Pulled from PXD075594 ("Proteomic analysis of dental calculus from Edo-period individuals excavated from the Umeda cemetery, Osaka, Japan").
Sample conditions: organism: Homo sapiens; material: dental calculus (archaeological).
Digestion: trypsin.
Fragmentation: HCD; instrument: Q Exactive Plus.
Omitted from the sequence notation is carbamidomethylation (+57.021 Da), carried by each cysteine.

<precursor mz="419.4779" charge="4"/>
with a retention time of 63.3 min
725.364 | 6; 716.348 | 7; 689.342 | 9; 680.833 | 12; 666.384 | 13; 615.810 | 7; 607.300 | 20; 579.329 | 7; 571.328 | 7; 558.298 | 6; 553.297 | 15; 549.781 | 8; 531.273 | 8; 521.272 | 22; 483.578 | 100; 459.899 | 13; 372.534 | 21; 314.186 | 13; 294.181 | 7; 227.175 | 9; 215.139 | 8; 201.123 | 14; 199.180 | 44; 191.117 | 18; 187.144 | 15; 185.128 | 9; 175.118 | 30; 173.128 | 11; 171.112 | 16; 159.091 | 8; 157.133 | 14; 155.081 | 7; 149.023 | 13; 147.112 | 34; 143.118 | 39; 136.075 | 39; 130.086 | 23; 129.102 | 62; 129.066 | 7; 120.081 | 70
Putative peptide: IIAFDEEARRGLER (confidence 0.98)
Modified residues: none; Calculated mass: 1673.8849 Da; Matched intensity: 58%; Cleavages seen: 7 of 13
Matched peaks:
175.118	y1
558.298	y9++
372.534	y9+++
615.810	y10++
459.899	y11+++
483.578	y12+++
521.272	y13+++
227.175	b2
689.342	b6
549.781	y9-NH3++
607.300	y10-NH3++
680.833	y11-NH3++
716.348	y12-NH3++
199.180	a2
143.118	internal GL-CO
157.133	internal IA-CO
171.112	internal GL
185.128	internal IA
120.081	imm(F)